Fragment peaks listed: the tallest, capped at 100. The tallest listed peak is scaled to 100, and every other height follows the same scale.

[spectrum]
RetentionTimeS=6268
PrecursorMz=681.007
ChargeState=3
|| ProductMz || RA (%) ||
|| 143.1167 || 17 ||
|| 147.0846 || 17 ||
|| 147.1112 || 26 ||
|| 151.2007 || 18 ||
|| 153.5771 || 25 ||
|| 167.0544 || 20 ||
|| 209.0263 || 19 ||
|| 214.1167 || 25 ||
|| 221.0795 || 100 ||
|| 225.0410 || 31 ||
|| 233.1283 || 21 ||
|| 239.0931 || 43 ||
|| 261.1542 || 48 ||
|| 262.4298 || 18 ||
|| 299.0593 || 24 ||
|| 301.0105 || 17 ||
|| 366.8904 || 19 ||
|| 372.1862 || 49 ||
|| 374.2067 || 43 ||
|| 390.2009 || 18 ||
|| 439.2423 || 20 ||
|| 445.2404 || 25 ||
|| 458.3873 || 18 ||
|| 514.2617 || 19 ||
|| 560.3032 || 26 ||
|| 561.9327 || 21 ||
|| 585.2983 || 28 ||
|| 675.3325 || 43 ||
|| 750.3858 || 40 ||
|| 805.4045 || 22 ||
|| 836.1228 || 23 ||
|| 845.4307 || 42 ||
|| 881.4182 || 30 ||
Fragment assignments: 147.1112 (y1) | 233.1283 (a2) | 261.1542 (y2) | 372.1862 (y3-18) | 374.2067 (b3) | 390.2009 (y3) | 445.2404 (b4) | 560.3032 (y5) | 675.3325 (y6) | 750.3858 (b7) | 845.4307 (y8) | 881.4182 (b8)
Matches:
1) PYLAFSAMLMAGLDGIENK - 0.99
Modified residues: none | Theoretical neutral mass: 2040.0060 Da | Bond coverage: 10 of 18 | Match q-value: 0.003 | From protein: Glutamine synthetase (glnA, A0A0K2G9R8) | Organism: Nitrospira moscoviensis | Order not fixed by the main ion series: P1-L3, F5-A7, L9-A11, G12-L13, G15-I16

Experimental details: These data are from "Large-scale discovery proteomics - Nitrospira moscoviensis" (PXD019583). The origin of the sample is Nitrospira moscoviensis. Conditions of this sample: run type: fraction series; strain: M-1; genome: NZ_CP011801.1; material: cells; medium: NOB mineral salts medium with nitrite; setting: membrane bioreactor, steady state; extract: soluble protein fraction, high pH reversed-phase fractionated; fraction: high pH fraction 2. The protein sample was treated with trypsin for digestion. Measured on Q Exactive.